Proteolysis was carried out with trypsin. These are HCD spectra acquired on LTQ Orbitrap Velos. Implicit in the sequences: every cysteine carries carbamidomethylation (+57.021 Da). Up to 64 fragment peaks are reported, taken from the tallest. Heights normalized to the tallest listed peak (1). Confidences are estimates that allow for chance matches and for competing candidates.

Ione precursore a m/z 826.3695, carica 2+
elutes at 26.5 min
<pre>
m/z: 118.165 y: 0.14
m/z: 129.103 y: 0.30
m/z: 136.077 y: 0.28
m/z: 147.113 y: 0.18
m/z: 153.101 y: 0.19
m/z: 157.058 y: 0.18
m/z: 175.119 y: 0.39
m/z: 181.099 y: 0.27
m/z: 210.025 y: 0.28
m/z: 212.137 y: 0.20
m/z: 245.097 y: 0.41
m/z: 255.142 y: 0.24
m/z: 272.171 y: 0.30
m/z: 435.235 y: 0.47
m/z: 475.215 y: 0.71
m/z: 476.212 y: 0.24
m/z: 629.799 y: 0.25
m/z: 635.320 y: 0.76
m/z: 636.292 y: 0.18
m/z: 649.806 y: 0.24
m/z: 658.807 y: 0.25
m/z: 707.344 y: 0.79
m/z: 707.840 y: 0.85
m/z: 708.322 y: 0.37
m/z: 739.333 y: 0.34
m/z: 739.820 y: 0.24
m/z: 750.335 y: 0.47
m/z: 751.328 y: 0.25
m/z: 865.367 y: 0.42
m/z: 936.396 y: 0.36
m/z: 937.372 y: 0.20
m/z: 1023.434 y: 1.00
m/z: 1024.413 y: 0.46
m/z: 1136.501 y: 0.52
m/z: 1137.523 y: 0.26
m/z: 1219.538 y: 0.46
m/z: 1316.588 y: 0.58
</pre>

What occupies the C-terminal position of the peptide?
Arginine, R.

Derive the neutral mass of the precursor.
M = (m/z − 1.00728) × 2 = 1650.724 Da.

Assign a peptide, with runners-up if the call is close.
SSPPM(+15.99)LSADDAEYPR [0.99]

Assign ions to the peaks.
136.077 = Y immonium, 157.058 = b2-H2O, 175.119 = y1, 245.097 = internal PM(+15.99), 255.142 = y2-NH3, 272.171 = y2, 435.235 = y3, 635.320 = y5, 739.333 = y13^2+, 750.335 = y6, 865.367 = y7, 936.396 = y8, 1023.434 = y9

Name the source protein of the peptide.
SRC kinase signaling inhibitor 1 (Srcin1, Q9QWI6), residues 46 to 60.

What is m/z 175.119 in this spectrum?
m/z: 175.119 | Ion: y1 | Description: the last residue (R), charge 1+

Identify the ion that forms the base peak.
m/z 1023.434 is identified as y9, representing the last 9 residues (SADDAEYPR), charge 1+.